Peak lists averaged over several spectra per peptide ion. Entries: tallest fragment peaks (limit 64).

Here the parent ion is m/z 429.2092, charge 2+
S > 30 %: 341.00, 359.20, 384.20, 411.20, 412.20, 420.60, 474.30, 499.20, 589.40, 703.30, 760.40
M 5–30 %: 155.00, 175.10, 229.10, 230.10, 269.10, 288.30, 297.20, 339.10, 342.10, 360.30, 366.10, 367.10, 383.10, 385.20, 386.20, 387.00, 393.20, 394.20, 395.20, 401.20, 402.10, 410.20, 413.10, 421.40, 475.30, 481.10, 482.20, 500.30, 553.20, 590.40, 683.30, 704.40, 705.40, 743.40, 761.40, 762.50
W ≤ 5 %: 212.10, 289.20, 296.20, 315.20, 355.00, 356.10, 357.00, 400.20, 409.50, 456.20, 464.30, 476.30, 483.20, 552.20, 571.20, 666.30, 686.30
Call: PGNDDAIR (firm, 99%)
Elemental formula: C34H56N12O14
Intensity explained: 69%
Protein match: Small ribosomal subunit protein uS2 (rpsB, P0A7V0)
Species: Escherichia coli
Stretches of unproven order: none
Interpreted peaks: [(175.10, "y1+"), (288.30, "y2+"), (359.20, "y3+"), (474.30, "y4+"), (589.40, "y5+"), (703.30, "y6+"), (760.40, "y7+"), (155.00, "b2+"), (269.10, "b3+"), (384.20, "b4+"), (499.20, "b5+"), (683.30, "b7+"), (456.20, "y4-H2O+"), (686.30, "y6-NH3+"), (743.40, "y7-NH3+"), (366.10, "b4-H2O+"), (481.10, "b5-H2O+"), (482.20, "b5-NH3+"), (552.20, "b6-H2O+"), (553.20, "b6-NH3+"), (666.30, "b7-NH3+"), (420.60, "parent-H2O++"), (360.30, "y3+ M+1"), (385.20, "b4+ M+1"), (475.30, "y4+ M+1"), (483.20, "b5-NH3+ M+1"), (500.30, "b5+ M+1"), (590.40, "y5+ M+1"), (704.40, "y6+ M+1"), (761.40, "y7+ M+1")]

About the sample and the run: The specimen is from Escherichia coli. The technique used to fragment the peptides was CID. Expect fragment mass errors of up to 0.5 m/z.